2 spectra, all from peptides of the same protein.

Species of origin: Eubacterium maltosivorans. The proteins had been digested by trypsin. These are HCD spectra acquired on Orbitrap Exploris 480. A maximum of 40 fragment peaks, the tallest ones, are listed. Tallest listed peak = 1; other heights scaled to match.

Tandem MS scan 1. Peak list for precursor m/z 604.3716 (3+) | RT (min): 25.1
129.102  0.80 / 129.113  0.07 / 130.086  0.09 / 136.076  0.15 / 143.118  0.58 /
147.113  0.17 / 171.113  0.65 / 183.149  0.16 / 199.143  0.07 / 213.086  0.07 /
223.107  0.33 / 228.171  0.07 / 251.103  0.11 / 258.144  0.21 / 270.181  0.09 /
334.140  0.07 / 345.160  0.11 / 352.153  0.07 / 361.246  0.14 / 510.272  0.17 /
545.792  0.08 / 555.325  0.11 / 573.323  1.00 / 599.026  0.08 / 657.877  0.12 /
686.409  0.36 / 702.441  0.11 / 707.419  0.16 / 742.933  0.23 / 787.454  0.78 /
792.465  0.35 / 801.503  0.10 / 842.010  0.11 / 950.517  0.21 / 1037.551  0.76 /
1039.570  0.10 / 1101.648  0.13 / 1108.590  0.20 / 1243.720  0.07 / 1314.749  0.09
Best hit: KVVAVAAAGDKVVLETIK 99%
Assigned peaks: y1 +K (147.11); y3 +TI (361.25); y6 +VLE (702.44); y7 +V (801.50); y10 +GDK (1101.65); y12 +AA (1243.72); y13 +A (1314.75); y13 2+ (657.88); y14 2+ +V (707.42); y15 2+ +A (742.93); y16 2+ +V (792.47); y17 2+ +V (842.01); b2 +KV (228.17); y1-H2O (129.10); y1-NH3 (130.09); VVA internal (270.18)
Another precursor seems to contribute: VASYTLPDLTK/2 at m/z 604.33, with b2 (171.11); b3 (258.14); y5 (573.32); y6 (686.41); y7 (787.45); y8 (950.52); y9 (1037.55); y10 (1108.59)

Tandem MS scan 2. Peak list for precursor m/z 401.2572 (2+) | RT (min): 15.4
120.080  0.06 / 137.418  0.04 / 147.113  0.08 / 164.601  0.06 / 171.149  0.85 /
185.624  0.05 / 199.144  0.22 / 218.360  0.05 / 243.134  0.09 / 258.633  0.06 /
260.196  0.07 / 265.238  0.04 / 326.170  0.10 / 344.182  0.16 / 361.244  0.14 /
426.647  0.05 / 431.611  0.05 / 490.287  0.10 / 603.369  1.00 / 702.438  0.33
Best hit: VVLETIK 99%
Assigned peaks: y1 +K (147.11); y2 +I (260.20); y3 +T (361.24); y4 +E (490.29); y5 +L (603.37); y6 +V (702.44); b2 +VV (199.14); a2 (171.15); LE internal (243.13); LET-H2O internal (326.17); LET internal (344.18)

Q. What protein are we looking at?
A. Phosphate butyryltransferase (CPZ25_017115, A0A4P9CBH7).

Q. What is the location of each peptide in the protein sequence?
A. KVVAVAAAGDKVVLETIK (20-37), VVLETIK (31-37).

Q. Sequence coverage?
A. 6%, that is 18 of 304 residues.